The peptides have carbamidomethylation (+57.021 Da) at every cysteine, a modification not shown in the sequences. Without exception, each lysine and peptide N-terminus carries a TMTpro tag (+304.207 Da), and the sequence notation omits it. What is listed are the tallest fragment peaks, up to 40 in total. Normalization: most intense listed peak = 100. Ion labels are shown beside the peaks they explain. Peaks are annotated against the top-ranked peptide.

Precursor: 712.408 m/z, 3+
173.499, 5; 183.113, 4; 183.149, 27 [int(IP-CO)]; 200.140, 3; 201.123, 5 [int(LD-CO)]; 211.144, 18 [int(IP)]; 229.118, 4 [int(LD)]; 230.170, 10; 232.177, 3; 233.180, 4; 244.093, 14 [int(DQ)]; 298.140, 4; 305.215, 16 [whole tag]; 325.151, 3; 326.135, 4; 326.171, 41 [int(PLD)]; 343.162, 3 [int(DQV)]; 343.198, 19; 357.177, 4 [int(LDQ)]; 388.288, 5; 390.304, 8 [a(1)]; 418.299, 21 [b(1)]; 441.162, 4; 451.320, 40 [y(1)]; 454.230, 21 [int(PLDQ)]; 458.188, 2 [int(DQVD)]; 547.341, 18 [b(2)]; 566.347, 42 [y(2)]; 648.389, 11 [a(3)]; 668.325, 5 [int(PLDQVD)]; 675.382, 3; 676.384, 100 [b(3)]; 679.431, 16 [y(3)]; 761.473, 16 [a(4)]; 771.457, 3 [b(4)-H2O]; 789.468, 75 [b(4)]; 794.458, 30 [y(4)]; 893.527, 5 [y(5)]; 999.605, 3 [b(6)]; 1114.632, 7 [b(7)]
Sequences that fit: {"IEEIPLDQVDIDK": 0.99}
Elemental formula: C83[13C]14H161N17[15N]4O31
Intensity explained: 89%
Backbone bonds with an ion: 11 of 12
Protein: Ubiquitin carboxyl-terminal hydrolase 7 (Usp7, A0A8I5ZZJ8)
Location: 1011-1023
Order not fixed by the main ion series: P5-L6

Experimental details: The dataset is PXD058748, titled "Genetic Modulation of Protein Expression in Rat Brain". Species of origin: Rattus norvegicus. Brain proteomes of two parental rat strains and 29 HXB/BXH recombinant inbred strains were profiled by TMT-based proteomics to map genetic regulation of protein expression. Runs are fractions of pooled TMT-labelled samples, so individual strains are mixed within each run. Experimental condition: material: whole brain. Protease: trypsin. The fragmentation method was HCD, and the measurements were made on Orbitrap Fusion.